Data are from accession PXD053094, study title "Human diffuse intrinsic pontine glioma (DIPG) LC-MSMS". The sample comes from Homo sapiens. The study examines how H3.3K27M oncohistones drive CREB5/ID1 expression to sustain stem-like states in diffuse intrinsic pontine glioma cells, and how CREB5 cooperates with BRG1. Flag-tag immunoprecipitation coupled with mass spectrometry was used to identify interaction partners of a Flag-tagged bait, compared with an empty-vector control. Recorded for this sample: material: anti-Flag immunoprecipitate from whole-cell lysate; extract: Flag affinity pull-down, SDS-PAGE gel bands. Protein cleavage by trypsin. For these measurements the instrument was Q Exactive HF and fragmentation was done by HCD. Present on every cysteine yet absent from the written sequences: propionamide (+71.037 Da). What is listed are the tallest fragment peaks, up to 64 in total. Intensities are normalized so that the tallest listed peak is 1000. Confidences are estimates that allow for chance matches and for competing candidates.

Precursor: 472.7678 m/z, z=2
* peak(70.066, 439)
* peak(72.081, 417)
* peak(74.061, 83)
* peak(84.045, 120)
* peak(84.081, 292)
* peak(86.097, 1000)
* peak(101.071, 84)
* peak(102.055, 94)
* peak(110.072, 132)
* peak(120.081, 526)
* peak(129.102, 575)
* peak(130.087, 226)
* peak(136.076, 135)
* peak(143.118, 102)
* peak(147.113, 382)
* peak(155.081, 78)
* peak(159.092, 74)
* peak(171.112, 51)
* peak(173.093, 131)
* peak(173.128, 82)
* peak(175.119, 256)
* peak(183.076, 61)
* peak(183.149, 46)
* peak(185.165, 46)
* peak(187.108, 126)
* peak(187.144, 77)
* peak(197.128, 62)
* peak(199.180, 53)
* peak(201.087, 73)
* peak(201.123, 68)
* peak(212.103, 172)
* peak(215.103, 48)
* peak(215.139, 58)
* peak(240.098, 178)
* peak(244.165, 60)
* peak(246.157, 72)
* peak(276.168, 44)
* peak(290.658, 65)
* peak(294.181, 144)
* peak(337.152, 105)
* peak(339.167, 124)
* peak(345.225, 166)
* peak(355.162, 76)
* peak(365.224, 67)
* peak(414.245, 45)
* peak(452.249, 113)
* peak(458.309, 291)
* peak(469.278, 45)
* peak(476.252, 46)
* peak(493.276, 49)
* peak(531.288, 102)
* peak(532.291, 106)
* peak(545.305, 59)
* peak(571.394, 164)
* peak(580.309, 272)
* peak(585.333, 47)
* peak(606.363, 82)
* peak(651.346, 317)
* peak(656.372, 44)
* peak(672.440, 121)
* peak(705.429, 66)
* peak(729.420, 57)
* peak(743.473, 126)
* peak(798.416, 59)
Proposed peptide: QE(-18.01)VLQAFK 0.90
Mods: dehydration on E2 | Theoretical neutral mass: 943.5127 Da | Mass error: +8.8 ppm | Intensity explained: 55% | Cleavages seen: 6 of 7 | From protein: Inositol 1,4,5-trisphosphate-gated calcium channel ITPR1 (ITPR1, Q14643) | Protein positions: 1101-1108
Assignments: 72.081 (imm. V), 84.045 (imm. Q-NH3), 84.081 (imm. K-NH3), 86.097 (imm. L/I), 101.071 (a1), 120.081 (imm. F), 129.102 (y1-H2O), 130.087 (y1-NH3), 147.113 (y1), 212.103 (a2), 240.098 (b2), 294.181 (y2), 339.167 (b3), 452.249 (b4), 476.252 (y4-NH3), 493.276 (y4), 580.309 (b5), 606.363 (y5), 651.346 (b6), 705.429 (y6), 798.416 (b7)